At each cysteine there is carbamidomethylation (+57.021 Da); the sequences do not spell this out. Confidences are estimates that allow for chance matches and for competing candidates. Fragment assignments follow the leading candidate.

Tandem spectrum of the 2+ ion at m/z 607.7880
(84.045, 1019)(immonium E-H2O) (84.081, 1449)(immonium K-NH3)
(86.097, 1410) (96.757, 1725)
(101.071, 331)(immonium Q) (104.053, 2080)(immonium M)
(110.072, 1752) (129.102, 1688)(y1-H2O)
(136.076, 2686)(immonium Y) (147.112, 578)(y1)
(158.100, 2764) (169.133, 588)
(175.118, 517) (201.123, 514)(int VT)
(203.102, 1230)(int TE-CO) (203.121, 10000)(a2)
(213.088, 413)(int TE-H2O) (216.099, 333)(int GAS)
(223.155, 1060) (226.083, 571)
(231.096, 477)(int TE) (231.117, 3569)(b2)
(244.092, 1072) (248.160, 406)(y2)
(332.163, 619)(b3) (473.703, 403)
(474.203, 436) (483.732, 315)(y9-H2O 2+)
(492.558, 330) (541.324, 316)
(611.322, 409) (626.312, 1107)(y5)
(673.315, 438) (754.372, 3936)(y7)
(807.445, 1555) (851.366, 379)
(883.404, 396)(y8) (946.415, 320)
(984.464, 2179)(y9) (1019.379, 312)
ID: MVTEGASYQTK - 0.99
Modifications: none; Calculated mass: 1213.5649 Da; Intensity explained: 68%; Cleavages seen: 6 of 10; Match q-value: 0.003; Protein match: Fructose-bisphosphate aldolase (TRIADDRAFT_38271, B3S803); Position in protein: 230-240; Peptide ends: one end was not made by the enzyme; Residues whose order the peaks leave open: M1-V2, G5-A6, S7-Q9

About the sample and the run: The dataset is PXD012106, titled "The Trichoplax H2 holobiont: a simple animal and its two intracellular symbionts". In terms of species, the sample is from Trichoplax sp. H2. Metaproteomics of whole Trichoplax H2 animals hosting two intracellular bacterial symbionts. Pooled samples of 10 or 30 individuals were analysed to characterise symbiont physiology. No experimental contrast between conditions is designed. Conditions of this sample: material: whole animals. Enzyme: trypsin. Peptides were fragmented with HCD and the spectra were recorded on Q Exactive.